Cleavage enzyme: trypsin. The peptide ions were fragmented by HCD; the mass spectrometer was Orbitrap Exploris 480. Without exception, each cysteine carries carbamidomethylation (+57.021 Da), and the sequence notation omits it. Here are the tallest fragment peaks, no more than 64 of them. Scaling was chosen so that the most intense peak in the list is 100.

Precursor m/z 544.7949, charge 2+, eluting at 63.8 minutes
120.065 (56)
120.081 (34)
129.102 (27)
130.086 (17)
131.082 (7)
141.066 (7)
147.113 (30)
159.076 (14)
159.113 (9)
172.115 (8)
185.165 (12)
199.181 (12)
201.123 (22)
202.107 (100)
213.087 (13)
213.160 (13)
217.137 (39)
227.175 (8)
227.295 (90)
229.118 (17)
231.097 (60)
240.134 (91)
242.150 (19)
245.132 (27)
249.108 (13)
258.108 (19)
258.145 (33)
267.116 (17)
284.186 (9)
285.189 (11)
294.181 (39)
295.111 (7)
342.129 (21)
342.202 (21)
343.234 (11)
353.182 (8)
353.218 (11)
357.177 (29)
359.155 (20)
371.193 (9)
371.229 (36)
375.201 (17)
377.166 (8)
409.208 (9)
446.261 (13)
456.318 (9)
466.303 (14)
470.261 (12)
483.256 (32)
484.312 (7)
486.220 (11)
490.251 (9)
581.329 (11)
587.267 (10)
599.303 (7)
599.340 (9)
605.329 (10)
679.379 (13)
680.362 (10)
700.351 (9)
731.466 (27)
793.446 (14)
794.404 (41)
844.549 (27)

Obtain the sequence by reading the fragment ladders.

Precursor m/z 544.7949, charge 2+, neutral mass 1087.575 Da.

The y series is read from the C-terminus and starts from water plus a proton (19.018):
y1 120.065: +101.047 = T
y2 249.108: +129.043 = E
y3 377.166: +128.058 = Q
y4 490.251: +113.085 = L/I
The last y ion falls 598.33 short of MH+, which corresponds to a gap, left open

b series from the N-terminal end, starting value H+ (1.007):
b2 159.076: +158.069 = a mass that would fit A + S, or G + T
b3 258.145: +99.069 = V
b4 371.229: +113.084 = L/I
b5 484.312: +113.083 = L/I
b6 599.340: +115.028 = D

Sequence with mass gaps: [gap 158.069]VLLDLQET. Leu and Ile weigh the same, so both are written L.

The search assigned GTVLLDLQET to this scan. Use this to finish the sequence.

GT accounts for the 158.069 gap (calc. 158.069).
Total: 1087.576 Da calculated, 1087.575 Da from the precursor.

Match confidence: very high, 99%
Fragment ions: y1 120.065, y2 249.108, y3 377.166, y4 490.251, b2 159.076, b3 258.145, b4 371.229, b5 484.312, b6 599.340, y2-H2O 231.097, y3-H2O 359.155, y5-H2O 587.267, y6-H2O 700.351, b2-H2O 141.066, b3-H2O 240.134, b4-H2O 353.218, b5-H2O 466.303, b6-H2O 581.329, a2 131.082, a4 343.234, a5 456.318, internal LLD 342.202, internal LQE-H2O 353.182, internal DLQ 357.177, internal LQE 371.193, internal LDLQ 470.261, internal DLQE 486.220